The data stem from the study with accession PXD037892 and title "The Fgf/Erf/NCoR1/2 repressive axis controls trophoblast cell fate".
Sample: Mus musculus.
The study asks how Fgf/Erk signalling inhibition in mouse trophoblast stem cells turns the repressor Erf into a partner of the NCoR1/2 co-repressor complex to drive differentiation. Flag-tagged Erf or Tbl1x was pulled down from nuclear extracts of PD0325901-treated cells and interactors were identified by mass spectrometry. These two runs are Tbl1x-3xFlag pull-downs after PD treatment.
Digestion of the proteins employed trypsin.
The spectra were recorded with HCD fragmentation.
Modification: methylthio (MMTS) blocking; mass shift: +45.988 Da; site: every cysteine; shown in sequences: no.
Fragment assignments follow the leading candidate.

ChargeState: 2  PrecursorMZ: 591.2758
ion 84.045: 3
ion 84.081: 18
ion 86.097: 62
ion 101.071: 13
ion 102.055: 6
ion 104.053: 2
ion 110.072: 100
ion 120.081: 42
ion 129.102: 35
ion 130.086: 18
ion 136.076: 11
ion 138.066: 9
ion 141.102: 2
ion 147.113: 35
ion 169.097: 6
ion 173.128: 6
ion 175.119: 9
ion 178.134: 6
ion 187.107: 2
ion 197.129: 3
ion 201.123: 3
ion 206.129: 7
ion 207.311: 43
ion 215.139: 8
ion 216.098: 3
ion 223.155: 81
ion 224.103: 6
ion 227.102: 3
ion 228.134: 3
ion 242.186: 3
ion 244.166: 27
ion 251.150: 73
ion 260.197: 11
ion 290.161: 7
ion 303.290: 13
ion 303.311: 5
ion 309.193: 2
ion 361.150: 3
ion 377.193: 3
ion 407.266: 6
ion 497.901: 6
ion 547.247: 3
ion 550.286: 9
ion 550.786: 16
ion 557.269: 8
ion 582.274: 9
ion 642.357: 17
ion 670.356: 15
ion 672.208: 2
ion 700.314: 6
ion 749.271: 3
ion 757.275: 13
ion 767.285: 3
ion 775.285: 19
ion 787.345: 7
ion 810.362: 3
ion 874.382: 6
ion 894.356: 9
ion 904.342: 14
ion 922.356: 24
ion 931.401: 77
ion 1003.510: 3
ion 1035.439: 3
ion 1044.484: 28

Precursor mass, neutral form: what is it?
1180.537 Da, which is the difference m/z − 1.00728 multiplied by 2.

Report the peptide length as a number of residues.
Number of residues: 11.

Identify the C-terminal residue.
Lysine (K).

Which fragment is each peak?
84.081 (K-NH3 immonium), 86.097 (L/I immonium), 110.072 (H immonium), 120.081 (F immonium), 129.102 (y_1-H2O), 130.086 (y_1-NH3), 147.113 (y_1), 223.155 (a_2), 242.186 (y_2-H2O), 251.150 (b_2), 260.197 (y_2), 290.161 (b_3-H2O), 377.193 (b_4-H2O), 407.266 (y_3), 582.274 (precursor-H2O^2+), 700.314 (y_6), 757.275 (b_8-H2O), 775.285 (b_8), 787.345 (y_7), 874.382 (y_8), 894.356 (a_9), 904.342 (b_9-H2O), 922.356 (b_9), 931.401 (y_9), 1035.439 (b_10), 1044.484 (y_10)

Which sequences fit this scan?
HLGSSCGSFIK
Match confidence: 99%

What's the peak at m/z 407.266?
The peak at m/z 407.266 is assigned to y_3, which represents the last 3 residues (FIK), charge 1+.